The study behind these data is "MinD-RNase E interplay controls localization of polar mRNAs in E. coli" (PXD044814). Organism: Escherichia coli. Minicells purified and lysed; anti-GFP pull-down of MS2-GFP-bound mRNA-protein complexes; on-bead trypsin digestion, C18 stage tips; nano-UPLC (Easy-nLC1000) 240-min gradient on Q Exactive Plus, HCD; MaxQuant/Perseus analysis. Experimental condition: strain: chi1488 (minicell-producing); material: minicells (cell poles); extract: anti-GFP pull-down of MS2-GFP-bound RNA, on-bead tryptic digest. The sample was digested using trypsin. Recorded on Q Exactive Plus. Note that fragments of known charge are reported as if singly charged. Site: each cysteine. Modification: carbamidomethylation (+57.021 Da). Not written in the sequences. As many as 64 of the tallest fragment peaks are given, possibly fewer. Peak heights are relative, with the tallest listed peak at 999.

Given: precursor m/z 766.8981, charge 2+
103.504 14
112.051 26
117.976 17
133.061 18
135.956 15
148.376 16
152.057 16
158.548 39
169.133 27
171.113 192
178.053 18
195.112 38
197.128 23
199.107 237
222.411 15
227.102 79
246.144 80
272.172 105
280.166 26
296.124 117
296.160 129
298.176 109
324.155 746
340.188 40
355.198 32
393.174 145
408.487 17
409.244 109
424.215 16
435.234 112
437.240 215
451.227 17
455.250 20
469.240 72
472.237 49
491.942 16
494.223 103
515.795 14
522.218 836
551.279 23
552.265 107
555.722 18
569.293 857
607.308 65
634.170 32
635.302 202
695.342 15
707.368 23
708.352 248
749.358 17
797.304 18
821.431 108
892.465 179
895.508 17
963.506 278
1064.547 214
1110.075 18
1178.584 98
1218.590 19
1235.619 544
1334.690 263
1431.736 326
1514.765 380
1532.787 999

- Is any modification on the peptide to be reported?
  No modifications to list.

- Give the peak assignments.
  y2 +PR 272.172, y3 +Y 435.234, y5 +CI 708.352, y6 +I 821.431, y7 +A 892.465, y8 +A 963.506, y9 +T 1064.547, y10 +N 1178.584, y11 +G 1235.619, y12 +V 1334.690, y13 +P 1431.736, b2 +TP 199.107, b3 +V 298.176, b4 +G 355.198, b5 +N 469.240, y11-NH3 1218.590, y13-H2O++ 707.368, b3-H2O 280.166, b5-H2O 451.227, b8-NH3 695.342, a2 171.113, precursor 1532.787

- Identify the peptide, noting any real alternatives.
  TPVGNTAAICIYPR (confidence 99%)

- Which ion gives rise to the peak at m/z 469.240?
  The m/z 469.240 peak is b5, meaning the first 5 residues (TPVGN), charge 1+.

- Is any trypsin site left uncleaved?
  Zero.